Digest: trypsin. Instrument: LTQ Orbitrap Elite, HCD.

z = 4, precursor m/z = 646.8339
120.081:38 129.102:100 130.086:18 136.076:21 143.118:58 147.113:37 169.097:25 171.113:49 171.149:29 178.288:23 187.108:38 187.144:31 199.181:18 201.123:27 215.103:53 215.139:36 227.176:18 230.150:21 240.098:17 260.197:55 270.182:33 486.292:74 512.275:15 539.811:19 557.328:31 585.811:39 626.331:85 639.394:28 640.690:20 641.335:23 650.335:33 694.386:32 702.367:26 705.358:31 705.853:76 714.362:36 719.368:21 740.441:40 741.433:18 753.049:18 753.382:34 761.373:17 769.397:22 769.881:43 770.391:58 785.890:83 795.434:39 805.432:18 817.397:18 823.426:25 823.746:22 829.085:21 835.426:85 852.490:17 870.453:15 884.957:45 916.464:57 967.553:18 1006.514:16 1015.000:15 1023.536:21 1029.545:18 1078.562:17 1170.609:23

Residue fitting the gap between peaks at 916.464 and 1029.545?
The separation is 113.081, consistent with leucine or isoleucine (L/I) at residue mass 113.084.

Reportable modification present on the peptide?
No, none.

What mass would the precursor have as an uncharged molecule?
Applying (m/z − 1.00728) × 4 yields 2583.306 Da.

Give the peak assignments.
y1+ at 147.113 | y2+ at 260.197 | y4+ at 486.292 | y6+ at 694.386 | y7+ at 795.434 | y9+ at 1023.536 | y9++ at 512.275 | y10+ at 1170.609 | y10++ at 585.811 | y11++ at 650.335 | y12++ at 714.362 | y18+++ at 719.368 | y19+++ at 753.049 | y21+++ at 829.085 | b2+ at 215.103 | b5+ at 557.328 | b8+ at 916.464 | b9+ at 1029.545 | y1-H2O+ at 129.102 | y1-NH3+ at 130.086 | y9-NH3+ at 1006.514 | y12-H2O++ at 705.358 | y12-NH3++ at 705.853 | y13-NH3++ at 769.881 | b7-NH3+ at 770.391 | a2+ at 187.108 | internal AP at 169.097 | internal IT-CO at 187.144 | internal IT at 215.139 | internal TK at 230.150 | imm. F at 120.081 | y19+++ 13C at 753.382

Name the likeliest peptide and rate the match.
VDITKETELQQEFDITHAPELK [0.99]

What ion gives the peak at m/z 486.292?
The ion observed at m/z 486.292 is y4+. It represents the last 4 residues (PELK), charge 1+.